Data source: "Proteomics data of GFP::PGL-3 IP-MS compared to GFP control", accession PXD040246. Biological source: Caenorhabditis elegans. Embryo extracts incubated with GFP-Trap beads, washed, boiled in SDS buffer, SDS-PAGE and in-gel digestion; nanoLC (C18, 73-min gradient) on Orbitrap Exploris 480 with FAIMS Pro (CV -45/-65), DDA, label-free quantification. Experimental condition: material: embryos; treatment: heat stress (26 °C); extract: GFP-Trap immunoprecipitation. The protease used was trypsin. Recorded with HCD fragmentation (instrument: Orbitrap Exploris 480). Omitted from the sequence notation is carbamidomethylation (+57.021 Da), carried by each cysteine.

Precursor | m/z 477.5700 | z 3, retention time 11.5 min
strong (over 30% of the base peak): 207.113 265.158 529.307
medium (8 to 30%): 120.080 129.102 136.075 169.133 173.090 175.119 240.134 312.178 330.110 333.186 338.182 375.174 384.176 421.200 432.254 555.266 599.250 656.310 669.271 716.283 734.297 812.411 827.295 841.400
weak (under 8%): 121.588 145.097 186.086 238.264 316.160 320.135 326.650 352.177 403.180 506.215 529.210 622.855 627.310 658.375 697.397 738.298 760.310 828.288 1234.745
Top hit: EAM(+15.99)KEEPAPVGTR
Estimated confidence: very likely, 90%
Other candidates: none close
Formula: C59H99N17O22S; Calculated monoisotopic mass: 1429.6871 Da; Share of listed intensity explained: 44%; Backbone bonds with an ion: 5 of 12; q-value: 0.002; Protein's organism: Caenorhabditis elegans; Precursor neutral mass: 1429.688 Da; Stretches of unproven order: E1-E6, P7-A8, G11-T12
Assignments:
m/z 173.090: a2
m/z 175.119: y1
m/z 265.158: y5^2
m/z 316.160: y3-NH3
m/z 330.110: b3-H2O
m/z 333.186: y3
m/z 432.254: y4
m/z 529.307: y5
m/z 697.397: y7
m/z 716.283: b6-H2O
m/z 734.297: b6